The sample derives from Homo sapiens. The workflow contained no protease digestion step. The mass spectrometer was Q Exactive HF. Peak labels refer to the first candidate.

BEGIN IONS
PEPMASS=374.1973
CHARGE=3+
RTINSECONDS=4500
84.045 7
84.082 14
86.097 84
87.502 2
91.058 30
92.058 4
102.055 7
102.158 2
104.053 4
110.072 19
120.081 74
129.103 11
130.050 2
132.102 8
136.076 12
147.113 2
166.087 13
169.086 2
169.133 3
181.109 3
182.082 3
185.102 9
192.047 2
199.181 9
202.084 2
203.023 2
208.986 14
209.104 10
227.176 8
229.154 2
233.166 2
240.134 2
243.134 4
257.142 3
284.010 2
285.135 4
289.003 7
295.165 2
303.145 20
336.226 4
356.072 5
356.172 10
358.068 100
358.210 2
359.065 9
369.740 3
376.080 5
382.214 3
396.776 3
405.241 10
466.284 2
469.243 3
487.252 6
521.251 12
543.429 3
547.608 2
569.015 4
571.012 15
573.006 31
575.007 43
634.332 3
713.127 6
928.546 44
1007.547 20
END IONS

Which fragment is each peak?
166.09: y1 +F | 303.15: y2 +H | 521.25: y4 +FA | 634.33: y5 +L | 358.21: b3 +KQT | 487.25: b4 +E | 285.14: y2-H2O | 356.17: y3-H2O | 240.13: b2-NH3 | 469.24: b4-H2O | 84.05: imm(E-H2O) | 84.08: imm(K-NH3) | 86.10: imm(L/I) | 102.06: imm(E) | 110.07: imm(H) | 120.08: imm(F)

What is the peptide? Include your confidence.
KQTELFAHF (confidence 0.99)

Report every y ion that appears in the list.
y1, y2, y4 and y5.

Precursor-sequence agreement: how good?
The deviation from the calculated m/z of 374.1977 is -1.1 ppm.

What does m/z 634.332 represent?
The ion y5 gives the peak at m/z 634.332; it corresponds to the last 5 residues (LFAHF), charge 1+.